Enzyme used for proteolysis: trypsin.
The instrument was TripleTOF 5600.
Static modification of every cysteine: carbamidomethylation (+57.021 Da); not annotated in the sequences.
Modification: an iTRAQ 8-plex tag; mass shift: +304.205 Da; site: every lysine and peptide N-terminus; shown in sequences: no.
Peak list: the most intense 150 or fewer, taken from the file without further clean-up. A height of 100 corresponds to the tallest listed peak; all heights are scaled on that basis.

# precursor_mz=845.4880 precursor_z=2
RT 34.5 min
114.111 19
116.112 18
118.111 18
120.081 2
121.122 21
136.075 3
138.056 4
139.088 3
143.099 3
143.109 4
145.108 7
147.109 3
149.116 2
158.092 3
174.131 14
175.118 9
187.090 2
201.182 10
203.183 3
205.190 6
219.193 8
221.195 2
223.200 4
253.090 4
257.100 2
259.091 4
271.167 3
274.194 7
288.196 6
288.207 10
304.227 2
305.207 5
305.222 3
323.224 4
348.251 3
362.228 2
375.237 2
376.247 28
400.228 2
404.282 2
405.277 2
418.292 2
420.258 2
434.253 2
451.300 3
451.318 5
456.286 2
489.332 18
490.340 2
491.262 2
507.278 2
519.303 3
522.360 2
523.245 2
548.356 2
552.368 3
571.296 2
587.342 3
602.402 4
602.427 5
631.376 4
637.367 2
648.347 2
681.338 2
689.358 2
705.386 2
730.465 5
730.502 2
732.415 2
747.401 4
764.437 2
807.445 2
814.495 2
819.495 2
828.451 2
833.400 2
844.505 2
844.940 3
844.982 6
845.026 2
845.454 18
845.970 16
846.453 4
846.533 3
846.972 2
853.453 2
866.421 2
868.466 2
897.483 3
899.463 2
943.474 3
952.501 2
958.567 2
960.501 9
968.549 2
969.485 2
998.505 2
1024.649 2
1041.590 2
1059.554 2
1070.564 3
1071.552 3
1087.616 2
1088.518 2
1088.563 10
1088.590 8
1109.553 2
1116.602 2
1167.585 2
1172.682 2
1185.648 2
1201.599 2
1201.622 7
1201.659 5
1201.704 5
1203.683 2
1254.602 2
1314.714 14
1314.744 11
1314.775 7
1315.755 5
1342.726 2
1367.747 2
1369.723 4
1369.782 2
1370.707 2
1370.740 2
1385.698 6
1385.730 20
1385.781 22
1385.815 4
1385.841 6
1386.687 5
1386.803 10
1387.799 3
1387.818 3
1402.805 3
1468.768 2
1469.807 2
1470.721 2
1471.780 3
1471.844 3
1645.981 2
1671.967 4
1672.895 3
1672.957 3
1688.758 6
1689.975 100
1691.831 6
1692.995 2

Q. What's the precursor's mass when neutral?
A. Multiplying (m/z − 1.00728) by 2 gives a neutral mass of 1688.961 Da.

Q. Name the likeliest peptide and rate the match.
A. ALLQNNTLTELR
Conf.: high
Alternatives: none close

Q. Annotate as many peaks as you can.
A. {"114.11": "tag reporter", "116.11": "tag reporter", "118.11": "tag reporter", "121.12": "tag reporter", "158.09": "y1-NH3", "175.12": "y1", "288.21": "y2", "348.25": "a1", "376.25": "b1", "489.33": "b2", "490.34": "b2 M+1", "602.43": "b3", "631.38": "y5", "730.47": "b4", "732.42": "y6", "828.45": "y7-H2O", "943.47": "y8-NH3", "958.57": "b6", "960.50": "y8", "1041.59": "b7-H2O", "1070.56": "y9-H2O", "1071.55": "y9-NH3", "1088.56": "y9", "1172.68": "b8", "1201.66": "y10", "1314.74": "y11", "1315.76": "y11 M+1", "1385.78": "b10-NH3", "1402.81": "b10", "1689.98": "p"}

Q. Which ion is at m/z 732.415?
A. Ion y6 is the peak at m/z 732.415: the last 6 residues (TLTELR), charge 1+.

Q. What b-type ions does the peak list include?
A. b1, b2, b3, b4, b6, b8 and b10.

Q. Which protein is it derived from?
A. WH2 domain-containing protein (LMOD1, A0ABI7W838), residues 393 to 404.